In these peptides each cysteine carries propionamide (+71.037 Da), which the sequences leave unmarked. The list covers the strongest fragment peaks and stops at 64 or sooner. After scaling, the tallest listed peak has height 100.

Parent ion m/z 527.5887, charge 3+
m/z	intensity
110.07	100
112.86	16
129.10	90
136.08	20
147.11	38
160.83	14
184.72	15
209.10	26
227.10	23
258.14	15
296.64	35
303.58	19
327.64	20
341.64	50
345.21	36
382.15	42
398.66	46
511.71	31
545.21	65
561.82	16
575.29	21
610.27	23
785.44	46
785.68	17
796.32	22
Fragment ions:
* 110.07 = imm. H
* 129.10 = y1-H2O
* 136.08 = imm. Y
* 147.11 = y1
* 227.10 = internal PE
* 341.64 = b5^2+
* 345.21 = y3
* 382.15 = b3
* 398.66 = b6^2+
* 511.71 = b8^2+
* 545.21 = b4
* 785.44 = y7
* 796.32 = b6
Likeliest peptide: HN(-nh3)FYHNPELTPTK (prob. 0.70)

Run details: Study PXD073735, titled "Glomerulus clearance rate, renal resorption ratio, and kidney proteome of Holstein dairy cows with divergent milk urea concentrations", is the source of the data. Sample from Bos taurus. Experimental condition: strain: German Holstein; material: kidney cortex and medulla; medium: total mixed ration, 15% crude protein. The proteins underwent trypsin digestion. The instrument was Q Exactive HF.